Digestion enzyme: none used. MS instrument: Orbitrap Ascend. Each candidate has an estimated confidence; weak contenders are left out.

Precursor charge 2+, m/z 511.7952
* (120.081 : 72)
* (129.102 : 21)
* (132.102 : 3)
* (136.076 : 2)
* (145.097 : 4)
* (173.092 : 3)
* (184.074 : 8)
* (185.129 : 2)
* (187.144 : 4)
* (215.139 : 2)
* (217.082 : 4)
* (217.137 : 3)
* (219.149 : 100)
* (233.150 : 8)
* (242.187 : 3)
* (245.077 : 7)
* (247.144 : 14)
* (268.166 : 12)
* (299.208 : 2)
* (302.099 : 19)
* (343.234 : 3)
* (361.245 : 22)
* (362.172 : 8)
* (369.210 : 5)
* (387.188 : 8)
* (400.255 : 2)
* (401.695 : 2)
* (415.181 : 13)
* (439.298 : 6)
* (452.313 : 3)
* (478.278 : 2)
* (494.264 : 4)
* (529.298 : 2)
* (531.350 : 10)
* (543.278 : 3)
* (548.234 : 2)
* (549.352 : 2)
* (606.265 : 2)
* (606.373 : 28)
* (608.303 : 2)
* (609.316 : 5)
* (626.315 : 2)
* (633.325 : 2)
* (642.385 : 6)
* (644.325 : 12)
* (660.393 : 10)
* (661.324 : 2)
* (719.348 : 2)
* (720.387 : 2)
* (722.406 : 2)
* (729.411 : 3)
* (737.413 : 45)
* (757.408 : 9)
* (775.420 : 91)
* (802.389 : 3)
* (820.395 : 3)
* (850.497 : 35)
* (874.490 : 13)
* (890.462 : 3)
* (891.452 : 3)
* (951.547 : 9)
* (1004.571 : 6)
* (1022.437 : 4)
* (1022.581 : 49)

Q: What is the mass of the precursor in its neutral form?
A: 1021.576 Da, which is the difference m/z − 1.00728 multiplied by 2.

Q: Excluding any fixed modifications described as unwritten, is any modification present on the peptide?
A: No, nothing to report.

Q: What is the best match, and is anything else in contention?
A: ATIMGVRFK
Reliability: high
Other contenders: none close

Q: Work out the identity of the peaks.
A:
ion	m/z
imm F	120.081
y(1)-H2O	129.102
a(2)	145.097
b(2)	173.092
b(3)-H2O	268.166
y(6)++	369.210
y(4)	549.352
y(5)	606.373
y(6)-NH3	720.387
b(7)	729.411
y(6)	737.413
y(7)	850.497
y(8)	951.547
precursor	1022.581
Probably co-isolated: FVDEGIKTL (2+, m/z 511.28): y(1) 132.102, y(2) 233.150, b(2) 247.144, y(3) 361.245, b(3) 362.172, y(5) 531.350, b(5) 548.234, y(6) 660.393, b(6) 661.324, y(7) 775.420, y(8) 874.490, b(8) 890.462